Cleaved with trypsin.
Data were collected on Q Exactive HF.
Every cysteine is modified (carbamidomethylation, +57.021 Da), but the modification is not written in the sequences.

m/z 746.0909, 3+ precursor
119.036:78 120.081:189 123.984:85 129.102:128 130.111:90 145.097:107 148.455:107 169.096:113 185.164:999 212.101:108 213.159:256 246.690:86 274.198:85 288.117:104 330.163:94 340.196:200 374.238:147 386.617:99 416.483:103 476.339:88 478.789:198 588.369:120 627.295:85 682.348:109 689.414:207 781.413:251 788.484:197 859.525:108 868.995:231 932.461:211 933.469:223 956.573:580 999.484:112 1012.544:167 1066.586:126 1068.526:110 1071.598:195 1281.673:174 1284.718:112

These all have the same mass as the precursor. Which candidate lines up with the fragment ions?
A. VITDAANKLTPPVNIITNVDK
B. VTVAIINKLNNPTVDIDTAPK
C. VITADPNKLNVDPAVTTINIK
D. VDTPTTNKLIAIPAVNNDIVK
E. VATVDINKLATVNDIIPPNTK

The peptide is VITADPNKLNVDPAVTTINIK (C).

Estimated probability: 99%
Labelled peaks: 185.164 [a2] | 956.573 [y9] | 213.159 [b2] | 868.995 [y16++] | 689.414 [y6] | 340.196 [int. PNK] | 478.789 [y9++] | 788.484 [y7] | 1071.598 [y10] | 1012.544 [y19++] | 374.238 [y3] | 129.102 [y1-H2O] | 1066.586 [b10] | 588.369 [y5] | 169.096 [int. PA] | 1284.718 [y12] | 859.525 [y8] | 212.101 [int. PN] | 288.117 [int. TAD]